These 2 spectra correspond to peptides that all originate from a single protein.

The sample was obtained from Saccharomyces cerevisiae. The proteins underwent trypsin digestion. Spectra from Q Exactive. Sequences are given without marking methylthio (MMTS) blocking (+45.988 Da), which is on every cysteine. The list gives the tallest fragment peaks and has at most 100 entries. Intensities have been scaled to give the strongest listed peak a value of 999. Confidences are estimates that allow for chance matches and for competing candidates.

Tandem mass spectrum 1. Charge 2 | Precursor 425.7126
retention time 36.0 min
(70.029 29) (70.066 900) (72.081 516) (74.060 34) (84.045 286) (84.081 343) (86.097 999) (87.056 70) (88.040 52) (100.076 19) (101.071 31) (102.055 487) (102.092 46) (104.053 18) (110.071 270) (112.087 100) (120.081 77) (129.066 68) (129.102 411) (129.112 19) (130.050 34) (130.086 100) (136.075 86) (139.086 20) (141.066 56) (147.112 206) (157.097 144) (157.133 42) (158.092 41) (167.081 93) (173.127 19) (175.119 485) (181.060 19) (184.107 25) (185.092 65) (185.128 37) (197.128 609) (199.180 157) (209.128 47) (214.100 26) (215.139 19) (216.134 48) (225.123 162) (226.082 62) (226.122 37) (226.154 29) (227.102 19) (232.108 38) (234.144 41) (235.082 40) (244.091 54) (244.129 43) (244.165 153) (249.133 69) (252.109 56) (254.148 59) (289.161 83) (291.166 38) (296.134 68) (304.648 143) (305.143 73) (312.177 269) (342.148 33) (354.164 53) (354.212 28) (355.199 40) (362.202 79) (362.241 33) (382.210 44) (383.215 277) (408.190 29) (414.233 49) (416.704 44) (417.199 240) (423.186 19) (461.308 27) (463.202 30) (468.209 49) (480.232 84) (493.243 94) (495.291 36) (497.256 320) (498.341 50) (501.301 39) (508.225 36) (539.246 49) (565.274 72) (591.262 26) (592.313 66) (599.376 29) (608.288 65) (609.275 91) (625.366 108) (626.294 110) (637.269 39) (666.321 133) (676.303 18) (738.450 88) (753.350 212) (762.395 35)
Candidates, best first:
1) (pyro)-QLENAHR (prob. 0.99)
Peak identities: {"a1": 84.045, "imm L/I": 86.097, "imm N": 87.056, "imm Q": 101.071, "imm E": 102.055, "imm H": 110.071, "imm R-NH3": 112.087, "imm R": 129.112, "y1-NH3": 158.092, "y1": 175.119, "a2": 197.128, "b2": 225.123, "internal-EN-H2O": 226.082, "internal-EN": 244.091, "y4++": 249.133, "y5-H2O++": 304.648, "y5-NH3++": 305.143, "y2": 312.177, "b3": 354.164, "y3": 383.215, "precursor-H2O++": 416.704, "precursor-NH3++": 417.199, "b4": 468.209, "y4-NH3": 480.232, "y4": 497.256, "b5": 539.246, "y5-H2O": 608.288, "y5-NH3": 609.275, "y5": 626.294, "b6": 676.303}
Likely also present: KDGIVGDEVSKK (3+), giving y1 147.112, b2 244.129, y3 362.241, b4 414.233, y4 461.308, y7 762.395

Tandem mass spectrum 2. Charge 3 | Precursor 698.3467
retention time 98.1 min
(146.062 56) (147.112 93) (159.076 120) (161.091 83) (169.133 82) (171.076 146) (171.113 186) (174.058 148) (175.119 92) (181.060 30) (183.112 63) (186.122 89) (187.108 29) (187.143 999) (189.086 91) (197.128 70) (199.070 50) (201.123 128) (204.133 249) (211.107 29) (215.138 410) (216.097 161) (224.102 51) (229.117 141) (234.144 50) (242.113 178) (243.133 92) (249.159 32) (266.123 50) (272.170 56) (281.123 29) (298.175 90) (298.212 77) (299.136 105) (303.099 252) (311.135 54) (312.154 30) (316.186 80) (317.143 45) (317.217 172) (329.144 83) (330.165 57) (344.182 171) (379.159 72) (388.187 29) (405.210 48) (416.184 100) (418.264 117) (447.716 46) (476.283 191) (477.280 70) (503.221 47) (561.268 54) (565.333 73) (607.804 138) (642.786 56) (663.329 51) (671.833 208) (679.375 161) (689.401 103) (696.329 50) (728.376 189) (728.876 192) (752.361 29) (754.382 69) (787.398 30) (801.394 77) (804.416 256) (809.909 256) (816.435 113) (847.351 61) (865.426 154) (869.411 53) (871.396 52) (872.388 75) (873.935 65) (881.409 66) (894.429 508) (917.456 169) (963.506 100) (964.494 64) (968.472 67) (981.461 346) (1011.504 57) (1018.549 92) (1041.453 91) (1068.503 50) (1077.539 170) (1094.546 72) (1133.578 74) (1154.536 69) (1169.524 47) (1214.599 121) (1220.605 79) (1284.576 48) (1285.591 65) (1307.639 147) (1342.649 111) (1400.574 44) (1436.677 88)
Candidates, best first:
1) ASTSQYLGAHNFHNFTLGK (prob. 0.99)
Peak identities: {"y1": 147.112, "b2": 159.076, "y2-H2O": 186.122, "y2-NH3": 187.108, "y4-NH3++": 201.123, "y2": 204.133, "b3-H2O": 242.113, "internal-GAH": 266.123, "internal-TSQ-H2O": 299.136, "internal-TSQ": 317.143, "y3": 317.217, "b4-H2O": 329.144, "internal-SQY": 379.159, "internal-QYL": 405.210, "y4": 418.264, "y5": 565.333, "y10++": 607.804, "y12-NH3++": 663.329, "y12++": 671.833, "y6": 679.375, "y13++": 728.376, "y13++ isotope": 728.876, "y14-NH3++": 801.394, "y14++": 809.909, "y7": 816.435, "y15-NH3++": 865.426, "y15++": 873.935, "y16++": 917.456, "y8": 963.506, "y9": 1077.539, "y10": 1214.599, "y12": 1342.649}

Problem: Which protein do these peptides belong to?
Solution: tRNA pseudouridine synthase 1 (PUS1, Q12211).

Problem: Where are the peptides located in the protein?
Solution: QLENAHR (278-284), ASTSQYLGAHNFHNFTLGK (299-317).

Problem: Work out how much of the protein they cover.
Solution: Coverage = 26/544 residues = 5%.